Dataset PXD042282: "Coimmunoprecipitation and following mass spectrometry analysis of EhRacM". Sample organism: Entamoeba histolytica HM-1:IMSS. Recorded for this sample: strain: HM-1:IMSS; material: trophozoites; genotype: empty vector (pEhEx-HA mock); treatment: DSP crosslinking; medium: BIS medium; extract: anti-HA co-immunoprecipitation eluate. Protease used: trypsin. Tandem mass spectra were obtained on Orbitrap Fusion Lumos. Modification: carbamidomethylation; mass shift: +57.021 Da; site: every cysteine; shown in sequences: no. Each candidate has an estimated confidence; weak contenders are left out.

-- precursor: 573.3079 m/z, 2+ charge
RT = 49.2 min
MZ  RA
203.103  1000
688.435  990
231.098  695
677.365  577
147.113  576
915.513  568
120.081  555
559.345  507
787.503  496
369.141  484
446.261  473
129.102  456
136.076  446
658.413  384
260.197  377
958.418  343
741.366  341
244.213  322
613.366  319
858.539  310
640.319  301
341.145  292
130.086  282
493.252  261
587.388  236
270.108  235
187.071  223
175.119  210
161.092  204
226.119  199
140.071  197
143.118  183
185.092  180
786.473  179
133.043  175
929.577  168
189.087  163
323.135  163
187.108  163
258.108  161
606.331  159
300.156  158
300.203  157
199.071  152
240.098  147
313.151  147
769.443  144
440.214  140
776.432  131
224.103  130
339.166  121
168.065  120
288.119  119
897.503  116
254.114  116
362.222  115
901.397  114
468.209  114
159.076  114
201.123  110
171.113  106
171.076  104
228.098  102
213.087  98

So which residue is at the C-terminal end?
That is lysine (K).

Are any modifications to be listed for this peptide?
Modifications to report: none.

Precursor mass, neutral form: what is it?
The neutral mass is 1144.601 Da, from (m/z − 1.00728) × 2.

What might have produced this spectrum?
TEEQVIGELK
Reliability: confident, 99%

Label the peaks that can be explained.
| m/z | ion |
|---|---|
| 147.113 | y1 |
| 260.197 | y2 |
| 446.261 | y4 |
| 559.345 | y5 |
| 658.413 | y6 |
| 786.473 | y7 |
| 915.513 | y8 |
| 231.098 | b2 |
| 129.102 | y1-H2O |
| 130.086 | y1-NH3 |
| 769.443 | y7-NH3 |
| 897.503 | y8-H2O |
| 213.087 | b2-H2O |
| 203.103 | a2 |
| 300.156 | internal IGE |
Probably mixed in: TSGCTFGFGGR [z=2] - y1 175.119, b2 189.087, y5 493.252, y6 640.319, y7 741.366, y8 901.397, y9 958.418